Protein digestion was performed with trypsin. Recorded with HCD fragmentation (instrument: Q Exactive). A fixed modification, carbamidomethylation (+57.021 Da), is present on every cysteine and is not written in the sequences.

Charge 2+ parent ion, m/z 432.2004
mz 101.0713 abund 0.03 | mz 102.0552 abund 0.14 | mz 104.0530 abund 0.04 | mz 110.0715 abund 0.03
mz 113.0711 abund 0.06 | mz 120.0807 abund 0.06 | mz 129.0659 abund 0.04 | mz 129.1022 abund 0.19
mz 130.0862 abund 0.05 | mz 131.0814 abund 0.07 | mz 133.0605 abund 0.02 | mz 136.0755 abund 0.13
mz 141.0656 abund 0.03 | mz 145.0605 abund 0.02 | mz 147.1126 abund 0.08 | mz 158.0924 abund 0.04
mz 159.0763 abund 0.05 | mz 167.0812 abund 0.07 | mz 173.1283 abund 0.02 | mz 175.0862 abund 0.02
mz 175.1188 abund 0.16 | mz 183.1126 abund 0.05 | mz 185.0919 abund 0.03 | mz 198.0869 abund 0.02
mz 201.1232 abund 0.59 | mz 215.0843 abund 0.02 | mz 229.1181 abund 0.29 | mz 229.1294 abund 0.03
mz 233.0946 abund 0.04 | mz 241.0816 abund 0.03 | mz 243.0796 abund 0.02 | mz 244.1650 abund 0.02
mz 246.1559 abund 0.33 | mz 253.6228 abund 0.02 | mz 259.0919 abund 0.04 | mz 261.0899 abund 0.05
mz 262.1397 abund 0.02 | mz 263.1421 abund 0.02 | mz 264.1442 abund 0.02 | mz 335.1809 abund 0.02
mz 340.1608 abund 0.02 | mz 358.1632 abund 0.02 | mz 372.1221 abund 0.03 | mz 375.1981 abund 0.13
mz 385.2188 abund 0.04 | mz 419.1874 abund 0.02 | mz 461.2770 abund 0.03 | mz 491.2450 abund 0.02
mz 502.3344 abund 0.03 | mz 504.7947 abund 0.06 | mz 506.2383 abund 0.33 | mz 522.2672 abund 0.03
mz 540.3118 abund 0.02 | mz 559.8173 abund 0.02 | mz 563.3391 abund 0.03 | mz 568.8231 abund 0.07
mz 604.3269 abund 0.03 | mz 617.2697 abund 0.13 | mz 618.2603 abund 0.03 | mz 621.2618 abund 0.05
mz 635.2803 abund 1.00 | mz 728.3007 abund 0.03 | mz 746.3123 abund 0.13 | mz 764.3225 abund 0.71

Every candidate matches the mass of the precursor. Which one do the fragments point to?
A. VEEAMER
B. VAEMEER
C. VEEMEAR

Option C, VEEMEAR. Ion matches (b and y): 7 for A, 2 for B and 9 for C.

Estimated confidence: 0.99
Assigned peaks: 635.2803 is y5; 764.3225 is y6; 201.1232 is a2; 506.2383 is y4; 246.1559 is y2; 229.1181 is b2; 175.1188 is y1; 102.0552 is immonium E; 746.3123 is y6-H2O; 617.2697 is y5-H2O; 375.1981 is y3; 261.0899 is internal EM; 233.0946 is internal EM-CO; 158.0924 is y1-NH3; 104.0530 is immonium M; 259.0919 is internal EE; 618.2603 is y5-NH3; 229.1294 is y2-NH3; 241.0816 is internal EE-H2O; 358.1632 is b3; 243.0796 is internal EM-H2O; 253.6228 is y4++